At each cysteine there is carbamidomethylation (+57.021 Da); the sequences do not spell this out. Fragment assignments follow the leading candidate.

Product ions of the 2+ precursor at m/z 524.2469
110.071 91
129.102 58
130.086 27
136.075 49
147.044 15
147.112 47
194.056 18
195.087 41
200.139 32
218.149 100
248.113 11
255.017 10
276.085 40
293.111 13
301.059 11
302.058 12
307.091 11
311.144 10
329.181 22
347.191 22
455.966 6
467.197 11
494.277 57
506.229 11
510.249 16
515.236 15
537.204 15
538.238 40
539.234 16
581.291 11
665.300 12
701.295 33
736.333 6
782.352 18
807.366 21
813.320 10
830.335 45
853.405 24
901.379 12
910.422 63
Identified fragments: 110.07 = imm. H; 129.10 = y1-H2O; 130.09 = y1-NH3; 136.08 = imm. Y; 147.11 = y1; 195.09 = b2; 200.14 = y2-H2O; 218.15 = y2; 248.11 = b3-H2O; 293.11 = int(YE); 329.18 = y3-H2O; 347.19 = y3; 467.20 = b5; 510.25 = y4; 515.24 = parent-H2O++; 538.24 = b6; 581.29 = y5; 701.30 = b7; 813.32 = b8-NH3; 830.34 = b8; 853.41 = y8; 901.38 = b9; 910.42 = y9
Candidate: HGASNAYEAK 99%
Mods: none
Error: +1.1 ppm
Matched intensity: 73%
Protein: Thioredoxin domain-containing protein 3 (NME8, Q8N427)
Location: 566-575
Precursor neutral mass: 1046.479 Da
Residues whose order the peaks leave open: A3-N5

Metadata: Sample organism: Homo sapiens. MS2 fragmentation method: HCD.